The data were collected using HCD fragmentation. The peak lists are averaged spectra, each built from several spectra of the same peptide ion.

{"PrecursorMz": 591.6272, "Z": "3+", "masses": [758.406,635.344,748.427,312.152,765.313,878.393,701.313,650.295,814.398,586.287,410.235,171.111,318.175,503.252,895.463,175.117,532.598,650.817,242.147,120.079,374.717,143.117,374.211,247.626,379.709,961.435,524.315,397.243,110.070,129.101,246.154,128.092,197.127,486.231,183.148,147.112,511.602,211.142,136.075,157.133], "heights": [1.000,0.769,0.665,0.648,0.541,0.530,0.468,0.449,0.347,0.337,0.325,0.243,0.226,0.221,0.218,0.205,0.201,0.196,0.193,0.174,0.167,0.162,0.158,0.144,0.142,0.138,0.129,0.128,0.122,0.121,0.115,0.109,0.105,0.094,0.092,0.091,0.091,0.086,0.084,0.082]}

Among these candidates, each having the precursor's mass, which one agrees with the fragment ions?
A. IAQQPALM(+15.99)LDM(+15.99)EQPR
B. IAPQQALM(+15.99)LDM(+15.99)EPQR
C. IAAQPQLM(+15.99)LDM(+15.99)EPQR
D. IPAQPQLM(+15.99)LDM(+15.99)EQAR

Choose D, IPAQPQLM(+15.99)LDM(+15.99)EQAR. b and y ions that find a matching peak: 1 for A, 2 for B, 1 for C and 11 for D.

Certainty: 99%
Annotated peaks: {"y1": 175.117, "y2": 246.154, "y3": 374.211, "y4": 503.252, "y6": 765.313, "y7": 878.393, "b2": 211.142, "b4": 410.235, "b6": 635.344, "b7": 748.427, "b8": 895.463, "y4-NH3": 486.231, "y5-CH4SO": 586.287, "y6-CH4SO": 701.313, "y7-CH4SO": 814.398, "y8-CH4SO": 961.435, "a2": 183.148, "QL internal": 242.147}